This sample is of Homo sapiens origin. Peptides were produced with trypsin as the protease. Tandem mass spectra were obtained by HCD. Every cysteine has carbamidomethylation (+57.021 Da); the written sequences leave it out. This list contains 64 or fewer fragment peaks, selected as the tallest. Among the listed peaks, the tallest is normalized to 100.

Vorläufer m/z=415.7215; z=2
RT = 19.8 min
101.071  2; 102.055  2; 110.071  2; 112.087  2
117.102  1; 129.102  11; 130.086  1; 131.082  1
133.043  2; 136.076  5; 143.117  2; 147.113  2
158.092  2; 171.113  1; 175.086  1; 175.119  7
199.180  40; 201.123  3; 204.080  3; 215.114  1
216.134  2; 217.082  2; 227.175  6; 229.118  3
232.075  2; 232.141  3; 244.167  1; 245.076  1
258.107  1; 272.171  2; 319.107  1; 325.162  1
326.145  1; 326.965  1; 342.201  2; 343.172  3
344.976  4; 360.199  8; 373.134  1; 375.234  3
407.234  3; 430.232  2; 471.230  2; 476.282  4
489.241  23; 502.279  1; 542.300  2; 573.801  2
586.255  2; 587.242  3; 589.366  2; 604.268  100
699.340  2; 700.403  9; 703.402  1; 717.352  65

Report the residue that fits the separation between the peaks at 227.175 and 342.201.
The interval measures 115.026 and matches aspartate (D), residue mass 115.027.

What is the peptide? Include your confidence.
ILDEQGR (confident)

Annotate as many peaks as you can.
y5 at 604.268, y6 at 717.352, a2 at 199.180, y4 at 489.241, y3 at 360.199, y1 at 175.119, b2 at 227.175, y5-NH3 at 587.242, y2 at 232.141, internal LD at 229.118, y3-NH3 at 343.172, internal LD-CO at 201.123, immonium Q at 101.071, y4-H2O at 471.230, y1-NH3 at 158.092, internal DE-CO at 217.082, y5-H2O at 586.255, y6-H2O at 699.340, immonium E at 102.055, b3 at 342.201, immonium R-NH3 at 112.087, internal DE at 245.076, internal EQ at 258.107, internal DEQ at 373.134, y2-NH3 at 215.114